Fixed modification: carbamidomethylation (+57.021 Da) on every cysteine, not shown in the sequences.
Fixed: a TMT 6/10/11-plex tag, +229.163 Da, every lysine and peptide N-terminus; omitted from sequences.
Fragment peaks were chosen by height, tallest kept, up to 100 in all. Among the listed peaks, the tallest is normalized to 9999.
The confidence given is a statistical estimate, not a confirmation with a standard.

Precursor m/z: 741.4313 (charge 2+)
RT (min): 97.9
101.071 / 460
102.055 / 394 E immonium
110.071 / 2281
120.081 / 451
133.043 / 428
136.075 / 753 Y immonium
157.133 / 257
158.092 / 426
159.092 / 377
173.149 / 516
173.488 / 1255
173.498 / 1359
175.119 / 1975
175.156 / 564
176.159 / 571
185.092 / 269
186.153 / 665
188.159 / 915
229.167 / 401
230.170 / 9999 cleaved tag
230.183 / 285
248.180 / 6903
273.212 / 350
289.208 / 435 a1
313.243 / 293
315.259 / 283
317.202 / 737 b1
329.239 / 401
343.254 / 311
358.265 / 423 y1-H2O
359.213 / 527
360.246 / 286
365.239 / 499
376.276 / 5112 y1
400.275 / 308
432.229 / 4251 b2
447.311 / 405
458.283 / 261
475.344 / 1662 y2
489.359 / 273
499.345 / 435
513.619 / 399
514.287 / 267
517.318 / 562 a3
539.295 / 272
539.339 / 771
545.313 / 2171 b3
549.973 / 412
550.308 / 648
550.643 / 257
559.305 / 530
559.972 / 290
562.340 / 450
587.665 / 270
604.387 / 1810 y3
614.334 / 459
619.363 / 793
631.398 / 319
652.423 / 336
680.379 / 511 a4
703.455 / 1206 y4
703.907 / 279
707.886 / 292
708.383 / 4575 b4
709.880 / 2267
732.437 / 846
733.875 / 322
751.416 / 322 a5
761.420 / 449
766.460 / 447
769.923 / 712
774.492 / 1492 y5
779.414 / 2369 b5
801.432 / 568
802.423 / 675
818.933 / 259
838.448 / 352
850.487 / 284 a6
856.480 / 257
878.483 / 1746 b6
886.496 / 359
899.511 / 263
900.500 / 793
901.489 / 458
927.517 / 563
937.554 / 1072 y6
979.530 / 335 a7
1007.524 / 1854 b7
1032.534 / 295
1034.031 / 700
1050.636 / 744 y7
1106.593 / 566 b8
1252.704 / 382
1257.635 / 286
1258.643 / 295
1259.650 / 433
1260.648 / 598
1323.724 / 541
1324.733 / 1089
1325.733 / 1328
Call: SDLYAVEVK
Estimated probability: 0.99
Monoisotopic mass: 1480.8543 Da
Bonds covered: 8 of 8
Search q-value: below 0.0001
Order not shown by the fragments: none

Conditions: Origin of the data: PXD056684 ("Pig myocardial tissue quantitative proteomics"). The analysed material came from Sus scrofa domesticus. The sample: strain: Large White; material: myocardial tissue. The protein sample was treated with trypsin for digestion. MS instrument: Orbitrap Fusion | fragmentation: HCD.